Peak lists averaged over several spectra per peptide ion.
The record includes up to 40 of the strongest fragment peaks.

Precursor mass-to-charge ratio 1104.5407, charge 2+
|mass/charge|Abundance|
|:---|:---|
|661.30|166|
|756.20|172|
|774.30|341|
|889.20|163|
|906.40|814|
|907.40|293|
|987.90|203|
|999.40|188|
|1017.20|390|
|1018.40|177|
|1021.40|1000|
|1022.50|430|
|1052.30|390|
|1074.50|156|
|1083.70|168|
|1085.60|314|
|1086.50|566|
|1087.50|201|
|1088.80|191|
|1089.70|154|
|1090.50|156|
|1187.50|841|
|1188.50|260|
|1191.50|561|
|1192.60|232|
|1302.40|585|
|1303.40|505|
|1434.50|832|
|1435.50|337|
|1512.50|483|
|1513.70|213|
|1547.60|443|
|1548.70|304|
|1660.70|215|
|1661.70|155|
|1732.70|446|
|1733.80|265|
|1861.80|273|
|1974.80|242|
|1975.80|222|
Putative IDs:
- ESSLMLLDQGLDPLGYEIQS [almost certain, 99%]
Molecular formula: C96H154N22O35S
Calculated mass: 2207.0668 Da
Intensity explained: 82%
Source protein: Nuclear pore complex protein Nup107 (Nup107, P52590)
Residues whose order the peaks leave open: E1-M5, P13-L14, G15-Y16, Q19-S20
Peak identities: [(906.40, "y8"), (1021.40, "y9"), (1191.50, "y11"), (1434.50, "y13"), (1547.60, "y14"), (1660.70, "y15"), (661.30, "b6"), (774.30, "b7"), (889.20, "b8"), (1017.20, "b9"), (1074.50, "b10"), (1187.50, "b11"), (1302.40, "b12"), (1512.50, "b14"), (1732.70, "b16"), (1861.80, "b17"), (1974.80, "b18"), (756.20, "b7-H2O"), (999.40, "b9-H2O"), (907.40, "y8+i"), (1022.50, "y9+i"), (1188.50, "b11+i"), (1192.60, "y11+i"), (1303.40, "b12+i"), (1435.50, "y13+i"), (1513.70, "b14+i"), (1548.70, "y14+i"), (1661.70, "y15+i"), (1733.80, "b16+i"), (1975.80, "b18+i")]

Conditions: The sample originates from Rattus norvegicus. Fragmented by CID. Low-resolution MS/MS; allow 0.5 m/z on fragment masses.